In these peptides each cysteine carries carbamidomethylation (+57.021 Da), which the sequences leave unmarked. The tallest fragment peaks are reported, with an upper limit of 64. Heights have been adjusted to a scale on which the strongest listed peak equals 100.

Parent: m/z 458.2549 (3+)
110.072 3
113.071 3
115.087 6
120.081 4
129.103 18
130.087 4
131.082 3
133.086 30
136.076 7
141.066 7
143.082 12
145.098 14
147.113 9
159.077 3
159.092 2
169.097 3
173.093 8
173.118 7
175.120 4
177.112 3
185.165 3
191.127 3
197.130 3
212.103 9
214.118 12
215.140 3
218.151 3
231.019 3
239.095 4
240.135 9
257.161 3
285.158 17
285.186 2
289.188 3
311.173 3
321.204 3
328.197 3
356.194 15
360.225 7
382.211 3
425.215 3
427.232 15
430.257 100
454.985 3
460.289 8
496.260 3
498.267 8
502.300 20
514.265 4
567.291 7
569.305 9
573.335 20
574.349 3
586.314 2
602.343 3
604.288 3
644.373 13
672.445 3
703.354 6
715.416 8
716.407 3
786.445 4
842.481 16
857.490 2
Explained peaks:
- 147.113: y1
- 218.151: y2
- 289.188: y3
- 145.098: y3++
- 360.225: y4
- 502.300: y6
- 573.335: y7
- 644.373: y8
- 141.066: b1
- 240.135: b2
- 311.173: b3
- 129.103: y1-H2O
- 130.087: y1-NH3
- 113.071: a1
- 214.118: internal AAA
- 285.158: internal AAAA
- 136.076: immonium Y
Match: [Carbamyl]-PVAGYVVAAAAAAAK, 0.90
Mass error: -5.9 ppm
Matched intensity: 32%
Cleavages seen: 10 of 14

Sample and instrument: The origin of the sample is Homo sapiens. Fragmentation was carried out by HCD.